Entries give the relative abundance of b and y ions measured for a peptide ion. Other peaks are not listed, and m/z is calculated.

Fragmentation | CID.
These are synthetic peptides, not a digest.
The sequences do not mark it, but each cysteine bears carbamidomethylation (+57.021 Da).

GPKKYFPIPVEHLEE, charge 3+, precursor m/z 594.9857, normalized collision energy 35
(206.139 1) [b4^2+]
(264.127 1) [y4^2+]
(277.103 1) [y2]
(283.176 1) [b3]
(328.648 1) [y5^2+]
(361.205 1) [b6^2+]
(378.182 1) [y6^2+]
(390.187 1) [y3]
(409.732 3) [b7^2+]
(411.271 1) [b4]
(426.709 21) [y7^2+]
(466.274 100) [b8^2+]
(483.251 1) [y8^2+]
(514.800 2) [b9^2+]
(527.246 1) [y4]
(531.777 2) [y9^2+]
(564.334 1) [b10^2+]
(574.335 2) [b5]
(605.311 1) [y10^2+]
(628.856 1) [b11^2+]
(656.289 2) [y5]
(697.385 4) [b12^2+]
(721.403 13) [b6]
(750.890 1) [y12^2+]
(753.927 16) [b13^2+]
(755.357 4) [y6]
(814.938 1) [y13^2+]
(818.448 8) [b14^2+]
(818.456 8) [b7]
(852.410 65) [y7]
(863.464 1) [y14^2+]
(931.540 13) [b8]
(965.494 1) [y8]
(1028.593 1) [b9]
(1062.547 1) [y9]
(1127.661 1) [b10]
(1209.615 1) [y10]
(1256.704 1) [b11]

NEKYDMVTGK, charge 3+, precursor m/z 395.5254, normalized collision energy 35
(147.113 3) [y1]
(153.095 4) [y3^2+]
(202.629 12) [y4^2+]
(204.134 7) [y2]
(244.093 8) [b2]
(268.129 9) [b4^2+]
(268.149 9) [y5^2+]
(305.182 100) [y3]
(325.643 15) [b5^2+]
(325.663 15) [y6^2+]
(372.188 6) [b3]
(391.163 1) [b6^2+]
(404.250 56) [y4]
(407.194 5) [y7^2+]
(440.697 17) [b7^2+]
(471.242 42) [y8^2+]
(491.221 4) [b8^2+]
(519.732 4) [b9^2+]
(535.251 25) [b4]
(535.291 25) [y5]
(535.763 25) [y9^2+]
(650.278 13) [b5]
(650.318 13) [y6]
(781.319 20) [b6]
(813.381 2) [y7]
(880.387 1) [b7]
(941.476 1) [y8]

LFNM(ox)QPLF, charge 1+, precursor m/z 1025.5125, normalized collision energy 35
(375.203 6) [b3]
(376.223 6) [y3]
(504.282 12) [y4]
(522.238 14) [b4]
(650.297 100) [b5]
(651.317 11) [y5]
(747.349 10) [b6]
(765.360 19) [y6]
(860.433 72) [b7]
(912.428 2) [y7]

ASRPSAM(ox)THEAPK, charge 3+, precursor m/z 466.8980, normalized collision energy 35
(147.113 6) [y1]
(159.076 2) [b2]
(244.166 9) [y2]
(285.653 1) [b6^2+]
(291.156 9) [y5^2+]
(315.178 14) [b3]
(315.203 14) [y3]
(341.680 4) [y6^2+]
(359.171 9) [b7^2+]
(409.695 15) [b8^2+]
(444.245 17) [y4]
(450.716 4) [y8^2+]
(478.224 5) [b9^2+]
(494.232 3) [y9^2+]
(499.262 6) [b5]
(542.746 36) [b10^2+]
(542.758 36) [y10^2+]
(570.299 16) [b6]
(578.264 100) [b11^2+]
(581.304 10) [y5]
(620.809 1) [y11^2+]
(626.791 37) [b12^2+]
(664.325 6) [y12^2+]
(682.352 7) [y6]
(717.335 5) [b7]
(818.383 6) [b8]
(829.387 1) [y7]
(955.441 2) [b9]